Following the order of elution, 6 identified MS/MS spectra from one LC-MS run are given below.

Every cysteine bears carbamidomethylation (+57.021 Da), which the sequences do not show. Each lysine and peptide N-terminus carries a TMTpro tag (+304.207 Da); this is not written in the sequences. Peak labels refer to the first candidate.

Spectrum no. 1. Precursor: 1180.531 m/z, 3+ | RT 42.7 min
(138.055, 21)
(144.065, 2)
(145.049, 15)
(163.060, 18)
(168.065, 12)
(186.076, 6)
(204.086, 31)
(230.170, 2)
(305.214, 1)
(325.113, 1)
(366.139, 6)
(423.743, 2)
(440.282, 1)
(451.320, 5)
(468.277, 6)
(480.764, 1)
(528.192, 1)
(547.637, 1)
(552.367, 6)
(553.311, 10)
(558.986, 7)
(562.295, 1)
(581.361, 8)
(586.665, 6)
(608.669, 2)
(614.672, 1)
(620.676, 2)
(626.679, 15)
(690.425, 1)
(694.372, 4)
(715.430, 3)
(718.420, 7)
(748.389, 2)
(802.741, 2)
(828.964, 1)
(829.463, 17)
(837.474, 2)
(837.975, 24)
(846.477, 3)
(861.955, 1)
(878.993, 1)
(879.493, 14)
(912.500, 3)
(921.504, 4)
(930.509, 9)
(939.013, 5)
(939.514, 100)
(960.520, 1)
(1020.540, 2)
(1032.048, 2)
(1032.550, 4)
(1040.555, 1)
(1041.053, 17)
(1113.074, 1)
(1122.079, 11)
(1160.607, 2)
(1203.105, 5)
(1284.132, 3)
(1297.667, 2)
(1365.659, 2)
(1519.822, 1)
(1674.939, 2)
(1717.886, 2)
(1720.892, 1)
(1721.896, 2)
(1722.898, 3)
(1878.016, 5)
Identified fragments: 451.320 -> y1 | 552.367 -> y2 | 715.430 -> y3 | 468.277 -> b1 | 581.361 -> b2 | 718.420 -> b3 | 846.477 -> b4 | 423.743 -> b4++ | 960.520 -> b5 | 480.764 -> b5++ | 562.295 -> b6++ | 939.514 -> y5-H2O | 440.282 -> a1 | 690.425 -> a3 | 138.055 -> HexNAc fragment oxonium | 144.065 -> HexNAc fragment oxonium | 168.065 -> HexNAc-2H2O oxonium | 186.076 -> HexNAc-H2O oxonium | 204.086 -> HexNAc oxonium | 366.139 -> HexHexNAc oxonium | 528.192 -> Hex2HexNAc oxonium | 558.986 -> Y0+++ | 626.679 -> Y1+++ | 694.372 -> Y2+++ | 748.389 -> Y3+++ | 837.975 -> Y0++ | 1041.053 -> Y2++ | 1122.079 -> Y3++ | 1203.105 -> Y4++ | 1284.132 -> Y5++ | 1674.939 -> Y0 | 1878.016 -> Y1 | 305.214 -> tag ion
Possible sequences: {"YIHQN(HexNAc2Hex9)YTK": "90%"}

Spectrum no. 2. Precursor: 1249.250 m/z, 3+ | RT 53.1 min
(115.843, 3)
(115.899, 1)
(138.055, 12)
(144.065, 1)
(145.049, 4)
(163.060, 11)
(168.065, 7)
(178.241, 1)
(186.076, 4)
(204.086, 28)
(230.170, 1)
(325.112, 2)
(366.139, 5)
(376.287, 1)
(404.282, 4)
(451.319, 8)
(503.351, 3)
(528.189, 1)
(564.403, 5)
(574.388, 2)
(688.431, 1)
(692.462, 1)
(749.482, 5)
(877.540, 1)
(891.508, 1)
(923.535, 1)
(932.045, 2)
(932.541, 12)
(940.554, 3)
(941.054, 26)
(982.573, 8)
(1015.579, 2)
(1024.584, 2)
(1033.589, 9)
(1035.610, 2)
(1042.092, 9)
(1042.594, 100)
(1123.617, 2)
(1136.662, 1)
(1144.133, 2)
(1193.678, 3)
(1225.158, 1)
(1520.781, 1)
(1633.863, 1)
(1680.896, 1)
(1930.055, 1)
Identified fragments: 451.319 -> y1 | 564.403 -> y2 | 692.462 -> y3 | 749.482 -> y4 | 877.540 -> y5 | 1035.610 -> y7 | 1136.662 -> y8 | 1193.678 -> y9 | 404.282 -> b1 | 503.351 -> b2 | 574.388 -> b3 | 688.431 -> b4 | 376.287 -> a1 | 138.055 -> HexNAc fragment oxonium | 144.065 -> HexNAc fragment oxonium | 168.065 -> HexNAc-2H2O oxonium | 186.076 -> HexNAc-H2O oxonium | 204.086 -> HexNAc oxonium | 366.139 -> HexHexNAc oxonium | 528.189 -> Hex2HexNAc oxonium | 941.054 -> Y0++ | 1042.594 -> Y1++ | 1144.133 -> Y2++ | 1225.158 -> Y3++
Possible sequences: {"VVAN(HexNAc2Hex9)GTGTQGQLK": "90%"}

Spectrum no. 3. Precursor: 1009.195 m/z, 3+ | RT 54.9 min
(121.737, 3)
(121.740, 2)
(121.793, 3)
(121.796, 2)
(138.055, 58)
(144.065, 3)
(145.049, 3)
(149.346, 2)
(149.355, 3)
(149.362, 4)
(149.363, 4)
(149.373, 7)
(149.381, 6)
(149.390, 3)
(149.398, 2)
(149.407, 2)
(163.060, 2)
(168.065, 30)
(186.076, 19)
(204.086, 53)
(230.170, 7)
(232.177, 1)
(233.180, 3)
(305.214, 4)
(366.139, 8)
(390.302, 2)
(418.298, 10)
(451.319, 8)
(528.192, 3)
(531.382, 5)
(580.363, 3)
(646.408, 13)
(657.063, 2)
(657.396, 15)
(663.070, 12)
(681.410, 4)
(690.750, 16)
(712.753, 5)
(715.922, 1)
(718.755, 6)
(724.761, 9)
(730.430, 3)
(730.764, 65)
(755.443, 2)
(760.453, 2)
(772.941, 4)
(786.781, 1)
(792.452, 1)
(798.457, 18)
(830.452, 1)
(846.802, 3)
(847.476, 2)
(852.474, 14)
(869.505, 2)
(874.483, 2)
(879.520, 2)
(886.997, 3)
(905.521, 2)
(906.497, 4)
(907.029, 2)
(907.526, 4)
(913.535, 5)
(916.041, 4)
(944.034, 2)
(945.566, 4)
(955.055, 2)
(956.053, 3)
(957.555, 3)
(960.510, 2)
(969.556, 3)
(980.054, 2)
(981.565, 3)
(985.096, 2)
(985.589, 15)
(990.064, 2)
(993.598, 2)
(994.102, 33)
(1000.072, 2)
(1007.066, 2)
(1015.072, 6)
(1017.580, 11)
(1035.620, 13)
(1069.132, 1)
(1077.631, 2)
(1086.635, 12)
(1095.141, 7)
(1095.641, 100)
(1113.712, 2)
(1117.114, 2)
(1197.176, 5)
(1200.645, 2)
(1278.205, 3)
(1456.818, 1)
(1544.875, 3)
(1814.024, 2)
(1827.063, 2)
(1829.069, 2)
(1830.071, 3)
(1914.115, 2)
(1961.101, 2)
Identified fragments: 451.319 -> y1 | 580.363 -> y2 | 681.410 -> y3 | 1113.712 -> y4 | 1456.818 -> y7 | 418.298 -> b1 | 531.382 -> b2 | 646.408 -> b3 | 760.453 -> b4 | 390.302 -> a1 | 138.055 -> HexNAc fragment oxonium | 144.065 -> HexNAc fragment oxonium | 168.065 -> HexNAc-2H2O oxonium | 186.076 -> HexNAc-H2O oxonium | 204.086 -> HexNAc oxonium | 366.139 -> HexHexNAc oxonium | 528.192 -> Hex2HexNAc oxonium | 663.070 -> Y0+++ | 730.764 -> Y1+++ | 798.457 -> Y2+++ | 852.474 -> Y3+++ | 906.497 -> Y4+++ | 960.510 -> Y5+++ | 994.102 -> Y0++ | 1095.641 -> Y1++ | 1197.176 -> Y2++ | 1278.205 -> Y3++ | 305.214 -> tag ion
Possible sequences: {"LIDNNKTEK carrying about 1038 Da of N-glycan of unsettled composition": "90%"}

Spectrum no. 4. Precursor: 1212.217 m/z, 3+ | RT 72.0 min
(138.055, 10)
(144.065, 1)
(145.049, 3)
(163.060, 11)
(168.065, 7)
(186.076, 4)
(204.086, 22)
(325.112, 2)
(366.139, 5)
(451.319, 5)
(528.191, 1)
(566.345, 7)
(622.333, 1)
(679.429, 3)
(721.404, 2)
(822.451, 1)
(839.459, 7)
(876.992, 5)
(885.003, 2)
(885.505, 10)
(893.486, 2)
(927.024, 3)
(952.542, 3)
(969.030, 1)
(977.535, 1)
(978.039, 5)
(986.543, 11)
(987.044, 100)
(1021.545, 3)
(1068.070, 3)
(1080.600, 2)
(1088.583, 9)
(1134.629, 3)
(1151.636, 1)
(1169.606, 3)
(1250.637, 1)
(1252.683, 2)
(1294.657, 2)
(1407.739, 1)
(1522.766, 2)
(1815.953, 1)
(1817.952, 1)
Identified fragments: 451.319 -> y1 | 566.345 -> y2 | 679.429 -> y3 | 839.459 -> y4 | 952.542 -> y5 | 1080.600 -> y6 | 1151.636 -> y7 | 1252.683 -> y8 | 138.055 -> HexNAc fragment oxonium | 144.065 -> HexNAc fragment oxonium | 168.065 -> HexNAc-2H2O oxonium | 186.076 -> HexNAc-H2O oxonium | 204.086 -> HexNAc oxonium | 366.139 -> HexHexNAc oxonium | 528.191 -> Hex2HexNAc oxonium | 885.505 -> Y0++ | 987.044 -> Y1++ | 1088.583 -> Y2++ | 1169.606 -> Y3++ | 1250.637 -> Y4++
Possible sequences: {"N(HexNAc2Hex9)VTAQICIDK": "90%"}

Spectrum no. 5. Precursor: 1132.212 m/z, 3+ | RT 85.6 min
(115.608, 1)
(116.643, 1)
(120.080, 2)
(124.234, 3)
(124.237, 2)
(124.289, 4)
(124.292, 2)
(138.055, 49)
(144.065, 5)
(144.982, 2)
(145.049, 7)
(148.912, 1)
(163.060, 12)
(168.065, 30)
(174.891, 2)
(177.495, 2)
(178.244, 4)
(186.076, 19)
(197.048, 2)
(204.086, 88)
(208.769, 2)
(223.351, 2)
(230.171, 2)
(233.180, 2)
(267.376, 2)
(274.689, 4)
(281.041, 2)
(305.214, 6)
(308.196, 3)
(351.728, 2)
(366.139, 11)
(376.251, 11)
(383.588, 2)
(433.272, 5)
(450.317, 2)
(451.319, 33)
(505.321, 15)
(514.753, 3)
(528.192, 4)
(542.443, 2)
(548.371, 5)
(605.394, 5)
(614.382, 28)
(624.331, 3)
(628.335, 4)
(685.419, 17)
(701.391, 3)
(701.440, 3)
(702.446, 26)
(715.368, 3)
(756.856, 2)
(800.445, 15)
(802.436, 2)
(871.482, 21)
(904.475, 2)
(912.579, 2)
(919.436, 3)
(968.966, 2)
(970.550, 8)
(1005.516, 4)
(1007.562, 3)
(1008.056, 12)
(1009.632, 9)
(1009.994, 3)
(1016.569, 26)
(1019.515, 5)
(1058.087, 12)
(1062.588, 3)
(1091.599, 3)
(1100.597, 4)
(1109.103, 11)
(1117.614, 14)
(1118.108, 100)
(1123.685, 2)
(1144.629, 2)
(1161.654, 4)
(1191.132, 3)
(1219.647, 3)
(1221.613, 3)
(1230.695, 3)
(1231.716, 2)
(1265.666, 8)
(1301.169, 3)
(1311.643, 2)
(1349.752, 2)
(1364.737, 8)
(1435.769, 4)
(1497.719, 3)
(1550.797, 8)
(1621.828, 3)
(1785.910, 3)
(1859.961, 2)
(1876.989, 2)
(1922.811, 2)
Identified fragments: 451.319 -> y1 | 614.382 -> y2 | 685.419 -> y3 | 800.445 -> y4 | 871.482 -> y5 | 970.550 -> y6 | 1117.614 -> y7 | 1230.695 -> y8 | 376.251 -> b1 | 433.272 -> b2 | 701.391 -> b5 | 802.436 -> b6 | 1062.588 -> b8 | 1161.654 -> b9 | 1100.597 -> y7-NH3 | 1144.629 -> b9-NH3 | 138.055 -> HexNAc fragment oxonium | 144.065 -> HexNAc fragment oxonium | 168.065 -> HexNAc-2H2O oxonium | 186.076 -> HexNAc-H2O oxonium | 204.086 -> HexNAc oxonium | 366.139 -> HexHexNAc oxonium | 528.192 -> Hex2HexNAc oxonium | 1016.569 -> Y0++ | 1118.108 -> Y1++ | 1191.132 -> Y1+Fuc++ | 1219.647 -> Y2++ | 120.080 -> Imm-F | 305.214 -> tag ion
Possible sequences: {"AGPN(HexNAc2Hex5Fuc1)GTLFVADAYK": "90%"}

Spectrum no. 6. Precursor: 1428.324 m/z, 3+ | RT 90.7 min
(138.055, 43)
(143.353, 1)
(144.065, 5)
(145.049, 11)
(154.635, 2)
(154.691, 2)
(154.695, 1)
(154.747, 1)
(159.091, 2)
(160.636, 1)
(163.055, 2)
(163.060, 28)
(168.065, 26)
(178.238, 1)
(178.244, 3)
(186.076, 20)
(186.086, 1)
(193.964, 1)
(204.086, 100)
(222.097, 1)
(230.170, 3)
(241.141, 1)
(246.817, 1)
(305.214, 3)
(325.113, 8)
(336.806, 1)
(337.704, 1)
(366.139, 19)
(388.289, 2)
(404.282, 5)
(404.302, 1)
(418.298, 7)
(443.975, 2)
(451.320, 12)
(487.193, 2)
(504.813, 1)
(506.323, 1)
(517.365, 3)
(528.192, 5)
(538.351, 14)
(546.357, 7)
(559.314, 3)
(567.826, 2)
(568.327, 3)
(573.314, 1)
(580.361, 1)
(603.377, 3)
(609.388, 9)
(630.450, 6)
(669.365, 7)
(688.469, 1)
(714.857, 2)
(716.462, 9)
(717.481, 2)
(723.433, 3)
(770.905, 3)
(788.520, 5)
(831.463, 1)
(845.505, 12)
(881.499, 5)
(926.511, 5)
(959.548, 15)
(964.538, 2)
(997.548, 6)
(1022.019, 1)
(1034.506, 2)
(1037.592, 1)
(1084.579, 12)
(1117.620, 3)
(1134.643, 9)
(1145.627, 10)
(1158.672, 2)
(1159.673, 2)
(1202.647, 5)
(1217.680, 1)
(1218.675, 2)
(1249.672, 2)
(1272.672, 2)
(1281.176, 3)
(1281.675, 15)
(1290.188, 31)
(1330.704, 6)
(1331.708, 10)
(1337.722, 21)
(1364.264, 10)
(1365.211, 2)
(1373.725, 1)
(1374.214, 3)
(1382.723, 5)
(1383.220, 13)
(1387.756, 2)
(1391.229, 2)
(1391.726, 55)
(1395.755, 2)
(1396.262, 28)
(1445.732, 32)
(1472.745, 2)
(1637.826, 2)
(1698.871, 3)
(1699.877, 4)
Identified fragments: 451.320 -> y1 | 538.351 -> y2 | 609.388 -> y3 | 723.433 -> y4 | 881.499 -> y6 | 1037.592 -> y8 | 1134.643 -> y9 | 567.826 -> y9++ | 1249.672 -> y10 | 418.298 -> b1 | 546.357 -> b2 | 603.377 -> b3 | 716.462 -> b4 | 845.505 -> b5 | 959.548 -> b6 | 1145.627 -> b7 | 1202.647 -> b8 | 1330.704 -> b9 | 1445.732 -> b10 | 1698.871 -> b13 | 1117.620 -> y9-NH3 | 559.314 -> y9-NH3++ | 688.469 -> a4 | 138.055 -> HexNAc fragment oxonium | 144.065 -> HexNAc fragment oxonium | 168.065 -> HexNAc-2H2O oxonium | 186.076 -> HexNAc-H2O oxonium | 204.086 -> HexNAc oxonium | 366.139 -> HexHexNAc oxonium | 528.192 -> Hex2HexNAc oxonium | 1290.188 -> Y0++ | 1391.726 -> Y1++ | 186.086 -> int QG | 487.193 -> int ENWG | 159.091 -> Imm-W | 305.214 -> tag ion | 568.327 -> y9++ isotope | 1331.708 -> b9 isotope | 1699.877 -> b13 isotope
Possible sequences: {"LQGLENWGQDPGVSAN(HexNAc2Hex8)ASK isolated at M+1": "90%"}

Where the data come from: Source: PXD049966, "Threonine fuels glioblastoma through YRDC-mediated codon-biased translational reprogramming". Taxonomy: Homo sapiens. The sample: strain: GSC456; material: glioblastoma stem cells; health: glioblastoma; fraction: 04. The enzyme used for digestion was trypsin. Recorded with HCD fragmentation (instrument: Orbitrap Fusion Lumos).